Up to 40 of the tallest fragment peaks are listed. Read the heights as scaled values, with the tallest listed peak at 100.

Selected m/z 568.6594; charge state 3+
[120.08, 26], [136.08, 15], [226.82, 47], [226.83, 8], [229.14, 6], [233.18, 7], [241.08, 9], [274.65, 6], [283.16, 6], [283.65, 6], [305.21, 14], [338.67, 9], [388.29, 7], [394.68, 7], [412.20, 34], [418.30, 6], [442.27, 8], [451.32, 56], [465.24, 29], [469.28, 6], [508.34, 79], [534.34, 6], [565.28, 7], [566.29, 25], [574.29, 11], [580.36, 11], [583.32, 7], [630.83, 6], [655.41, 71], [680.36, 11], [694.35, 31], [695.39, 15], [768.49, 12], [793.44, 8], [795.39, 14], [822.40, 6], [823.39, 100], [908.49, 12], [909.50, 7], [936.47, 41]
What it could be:
  [TMTpro]-C[Carbamidomethyl]TQELLFGK[TMTpro] - 99%
Modifications: a TMTpro tag on the N-terminus, carbamidomethylation on C1 and a TMTpro tag on K9
Chemical formula: C64[13C]14H128N14[15N]4O21S
Cleavages seen: 8 of 8
Precursor neutral mass: 1702.956 Da
Annotated peaks: Imm-F = 120.08, tag ion = 305.21, y1 = 451.32, b1 = 465.24, y2 = 508.34, b2 = 566.29, y3 = 655.41, b3 = 694.35, y4 = 768.49, a4 = 795.39, b4 = 823.39, a5 = 908.49, b5 = 936.47

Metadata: Cleaved with trypsin. Note that the instrument was Orbitrap Fusion Lumos.